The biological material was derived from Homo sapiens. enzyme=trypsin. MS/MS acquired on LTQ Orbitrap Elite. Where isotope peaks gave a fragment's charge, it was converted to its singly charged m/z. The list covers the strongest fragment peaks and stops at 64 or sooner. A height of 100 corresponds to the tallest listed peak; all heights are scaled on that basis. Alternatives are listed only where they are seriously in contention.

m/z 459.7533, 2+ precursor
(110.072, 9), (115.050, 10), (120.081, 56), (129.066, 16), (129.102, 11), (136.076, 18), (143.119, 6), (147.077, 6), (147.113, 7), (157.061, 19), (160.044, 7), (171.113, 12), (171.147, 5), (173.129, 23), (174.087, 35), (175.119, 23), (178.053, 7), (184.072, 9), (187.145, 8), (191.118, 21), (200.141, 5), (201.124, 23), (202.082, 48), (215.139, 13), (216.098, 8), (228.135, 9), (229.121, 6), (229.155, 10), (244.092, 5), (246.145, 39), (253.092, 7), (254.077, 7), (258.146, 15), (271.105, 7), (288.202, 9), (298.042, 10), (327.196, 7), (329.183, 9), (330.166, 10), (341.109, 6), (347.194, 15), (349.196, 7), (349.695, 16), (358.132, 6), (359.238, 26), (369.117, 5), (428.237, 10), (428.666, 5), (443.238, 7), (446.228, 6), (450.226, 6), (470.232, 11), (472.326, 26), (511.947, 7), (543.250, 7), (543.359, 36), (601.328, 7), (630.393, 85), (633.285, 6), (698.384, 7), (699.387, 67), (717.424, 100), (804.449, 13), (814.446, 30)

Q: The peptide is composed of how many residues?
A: 9 residues long.

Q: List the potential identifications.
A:
* NSSSALALR	99%

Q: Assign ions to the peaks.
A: [(175.119, "y1"), (288.202, "y2"), (359.238, "y3"), (472.326, "y4"), (543.359, "y5"), (630.393, "y6"), (717.424, "y7"), (804.449, "y8"), (202.082, "b2"), (184.072, "b2-H2O"), (271.105, "b3-H2O"), (358.132, "b4-H2O"), (543.250, "b6-NH3"), (174.087, "a2")]